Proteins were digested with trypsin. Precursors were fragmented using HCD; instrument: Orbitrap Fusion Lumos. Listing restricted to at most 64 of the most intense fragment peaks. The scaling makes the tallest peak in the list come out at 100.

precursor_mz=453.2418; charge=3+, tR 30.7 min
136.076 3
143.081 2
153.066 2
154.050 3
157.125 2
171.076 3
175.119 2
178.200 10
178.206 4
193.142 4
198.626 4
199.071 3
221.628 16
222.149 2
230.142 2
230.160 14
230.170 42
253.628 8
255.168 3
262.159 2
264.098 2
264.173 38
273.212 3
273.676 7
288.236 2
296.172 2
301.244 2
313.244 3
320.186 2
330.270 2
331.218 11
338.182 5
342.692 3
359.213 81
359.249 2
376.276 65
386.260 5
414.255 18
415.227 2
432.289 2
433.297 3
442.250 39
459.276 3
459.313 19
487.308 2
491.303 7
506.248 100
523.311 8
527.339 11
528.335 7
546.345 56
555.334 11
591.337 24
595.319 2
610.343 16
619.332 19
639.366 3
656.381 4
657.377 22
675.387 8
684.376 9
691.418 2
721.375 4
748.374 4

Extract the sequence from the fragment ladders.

The precursor ion at m/z 453.2418 carries charge 3+, so its neutral mass is 1356.704 Da.

y series, C-terminal residue first, counted from water plus a proton (19.018):
y1 376.276: +357.258 = K(+229.16)
y2 523.311: +147.035 = M(+15.99)
y3 610.343: +87.032 = S
From the last y ion to the whole peptide (MH+): 747.37 = residues not identified by this step

Take a proton (1.007) as the start and read the b series from the N-terminus:
b1 359.213: +358.206 = E with the terminal +229.16
b2 506.248: +147.035 = M(+15.99)
b3 619.332: +113.084 = L/I
b4 748.374: +129.042 = E
Spacing between the final b ion and MH+ minus water: 591.33 = residues not identified by this step

So the match is [TMT6plex]-EM[Oxidation]IESM[Oxidation]K[TMT6plex], and its mass works out to 1356.703 Da. Caveat: nothing in these steps tells L from I.

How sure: 99%
Peak assignments: 230.160 y(2)-CH4SO++; 230.170 tag ion; 262.159 y(2)++; 331.218 a(1)+; 359.213 b(1)+; 359.249 y(1)-NH3+; 376.276 y(1)+; 442.250 b(2)-CH4SO+; 459.313 y(2)-CH4SO+; 506.248 b(2)+; 523.311 y(2)+; 546.345 y(3)-CH4SO+; 555.334 b(3)-CH4SO+; 591.337 a(3)+; 610.343 y(3)+; 619.332 b(3)+; 675.387 y(4)-CH4SO+; 684.376 b(4)-CH4SO+; 721.375 y(4)-H2O+; 748.374 b(4)+